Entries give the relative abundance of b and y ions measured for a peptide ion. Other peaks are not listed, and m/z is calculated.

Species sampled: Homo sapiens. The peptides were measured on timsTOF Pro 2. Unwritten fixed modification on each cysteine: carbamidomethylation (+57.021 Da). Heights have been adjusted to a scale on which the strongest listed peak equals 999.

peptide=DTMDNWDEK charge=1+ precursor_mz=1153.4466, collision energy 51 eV
463.149 588 b4
577.262 544 y4
691.305 943 y5
763.272 821 b6
806.332 377 y6
878.299 999 b7

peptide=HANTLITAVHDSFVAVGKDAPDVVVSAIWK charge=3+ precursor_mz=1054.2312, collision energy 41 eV
650.351 712 y12^2
650.362 884 b6
789.407 574 b15^2
802.482 413 y7
822.447 907 b8
838.941 551 b16^2
901.551 930 y8
921.515 505 b9
931.500 999 b18^2
1279.174 941 b25^2
1299.694 149 y12

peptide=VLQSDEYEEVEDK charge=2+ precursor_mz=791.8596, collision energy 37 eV
213.160 602 b2
262.140 166 y2
341.218 920 b3
391.182 382 y3
428.250 137 b4
490.251 353 y4
619.293 54 y5
672.320 450 b6
748.336 495 y6
835.383 235 b7
911.399 387 y7
964.426 323 b8
1040.442 176 y8
1093.468 176 b9
1155.469 59 y9
1192.537 44 b10
1242.501 999 y10
1370.559 289 y11
1483.643 98 y12

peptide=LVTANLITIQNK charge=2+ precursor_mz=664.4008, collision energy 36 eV
499.287 704 b5
502.298 999 y4
603.346 883 y5
612.372 95 b6
716.430 904 y6
829.514 484 y7
943.557 747 y8
1014.594 515 y9
1115.642 515 y10
1214.710 294 y11

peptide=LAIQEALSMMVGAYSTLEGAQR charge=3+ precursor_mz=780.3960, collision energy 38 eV
426.271 333 b4
431.225 254 y8^2
431.236 291 y4
555.314 345 b5
560.279 242 y5
626.351 593 b6
673.363 303 y6
739.435 303 b7
774.410 999 y7
826.467 127 b8
861.442 266 y8
957.507 212 b9
1024.506 660 y9
1088.548 303 b10
1095.543 400 y10
1152.564 109 y11
1187.616 266 b11
1315.675 145 b13

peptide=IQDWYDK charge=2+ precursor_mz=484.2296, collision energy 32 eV
262.140 299 y2
357.177 163 b3
425.203 999 y3
611.282 817 y4
706.320 131 b5
726.309 470 y5
854.368 405 y6

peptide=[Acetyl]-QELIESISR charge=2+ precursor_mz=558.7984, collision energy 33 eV
413.203 683 b3
462.267 591 y4
591.310 571 y5
655.330 897 b5
704.394 999 y6
817.478 194 y7
946.520 989 y8

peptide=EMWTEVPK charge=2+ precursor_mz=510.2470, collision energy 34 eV
244.166 621 y2
261.090 337 b2
343.234 459 y3
447.170 337 b3
472.277 226 y4
548.217 185 b4
573.324 999 y5
759.404 644 y6
890.444 192 y7

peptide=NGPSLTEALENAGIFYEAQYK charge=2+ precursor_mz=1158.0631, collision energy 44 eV
310.176 494 y2
469.241 451 b5
570.288 311 b6
770.368 795 b8
801.378 408 y6
883.452 913 b9
948.446 376 y7
1012.495 462 b10
1118.552 537 y9
1126.537 709 b11
1303.632 398 y11
1432.674 999 y12